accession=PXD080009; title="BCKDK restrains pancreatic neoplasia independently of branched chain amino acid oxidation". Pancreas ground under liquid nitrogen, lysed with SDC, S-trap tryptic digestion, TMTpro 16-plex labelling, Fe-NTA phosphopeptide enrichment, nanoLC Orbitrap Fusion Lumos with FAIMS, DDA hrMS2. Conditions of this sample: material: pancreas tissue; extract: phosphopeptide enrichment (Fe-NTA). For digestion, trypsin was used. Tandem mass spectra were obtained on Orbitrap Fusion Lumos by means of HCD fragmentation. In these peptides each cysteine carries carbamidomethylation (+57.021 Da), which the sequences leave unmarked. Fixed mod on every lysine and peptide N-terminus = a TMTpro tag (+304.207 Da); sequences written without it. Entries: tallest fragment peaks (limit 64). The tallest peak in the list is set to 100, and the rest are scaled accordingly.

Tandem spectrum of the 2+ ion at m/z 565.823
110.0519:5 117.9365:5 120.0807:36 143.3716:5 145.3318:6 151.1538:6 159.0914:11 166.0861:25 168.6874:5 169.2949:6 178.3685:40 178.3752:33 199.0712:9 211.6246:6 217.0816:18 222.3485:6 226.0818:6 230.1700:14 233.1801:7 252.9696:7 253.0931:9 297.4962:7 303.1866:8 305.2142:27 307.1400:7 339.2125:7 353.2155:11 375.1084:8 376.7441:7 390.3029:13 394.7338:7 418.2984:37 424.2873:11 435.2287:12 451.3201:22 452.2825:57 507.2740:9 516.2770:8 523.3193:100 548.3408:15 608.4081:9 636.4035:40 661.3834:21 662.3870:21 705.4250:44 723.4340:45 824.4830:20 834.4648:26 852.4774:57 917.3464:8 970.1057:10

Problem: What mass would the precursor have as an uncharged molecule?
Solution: With 1.00728 as the proton mass, (m/z − 1.00728) × 2 = 1129.631 Da.

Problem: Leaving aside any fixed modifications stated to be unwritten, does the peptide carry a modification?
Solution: No.

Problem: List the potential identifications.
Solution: FAISELF
Confidence in the match: almost certain

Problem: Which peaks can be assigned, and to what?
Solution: 523.3193 b2, 452.2825 b1, 852.4774 b5, 723.4340 b4, 705.4250 b4-H2O, 636.4035 b3, 120.0807 immonium F, 305.2142 whole tag, 834.4648 b5-H2O, 166.0861 y1, 824.4830 a5, 217.0816 internal SE, 424.2873 a1, 199.0712 internal SE-H2O, 608.4081 a3

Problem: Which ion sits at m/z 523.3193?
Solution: Ion b2 is the peak at m/z 523.3193: the first 2 residues (FA), charge 1+.

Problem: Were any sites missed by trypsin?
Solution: Count: 0.

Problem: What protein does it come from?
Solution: Nucleolin (Ncl, P09405), residues 327 to 333.

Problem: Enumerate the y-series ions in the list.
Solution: y1.